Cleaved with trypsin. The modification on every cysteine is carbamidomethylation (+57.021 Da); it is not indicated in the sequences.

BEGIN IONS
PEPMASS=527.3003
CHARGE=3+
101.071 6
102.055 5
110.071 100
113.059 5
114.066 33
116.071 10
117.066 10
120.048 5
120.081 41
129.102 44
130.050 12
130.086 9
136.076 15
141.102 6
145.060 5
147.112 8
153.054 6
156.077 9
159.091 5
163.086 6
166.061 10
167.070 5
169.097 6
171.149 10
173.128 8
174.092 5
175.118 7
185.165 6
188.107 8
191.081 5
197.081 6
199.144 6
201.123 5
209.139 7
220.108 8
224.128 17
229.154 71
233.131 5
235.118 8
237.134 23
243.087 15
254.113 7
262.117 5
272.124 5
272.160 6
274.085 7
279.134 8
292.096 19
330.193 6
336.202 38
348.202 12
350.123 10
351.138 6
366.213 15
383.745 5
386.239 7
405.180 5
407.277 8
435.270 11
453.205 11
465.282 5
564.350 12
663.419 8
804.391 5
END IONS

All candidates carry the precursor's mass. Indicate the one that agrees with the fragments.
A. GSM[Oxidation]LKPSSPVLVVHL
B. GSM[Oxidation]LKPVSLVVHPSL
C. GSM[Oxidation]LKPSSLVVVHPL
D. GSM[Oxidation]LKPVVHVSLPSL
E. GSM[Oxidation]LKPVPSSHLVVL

C, namely GSM[Oxidation]LKPSSLVVVHPL.

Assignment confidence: 0.99
Assigned peaks:
110.071  imm. H
117.066  a2
145.060  b2
229.154  y2
254.113  int. PSS-18
272.124  int. PSS
274.085  b3-18
292.096  b3
336.202  int. VVH
348.202  y3-18
366.213  y3
405.180  b4
435.270  int. VVVH
465.282  y4
564.350  y5
663.419  y6
804.391  b8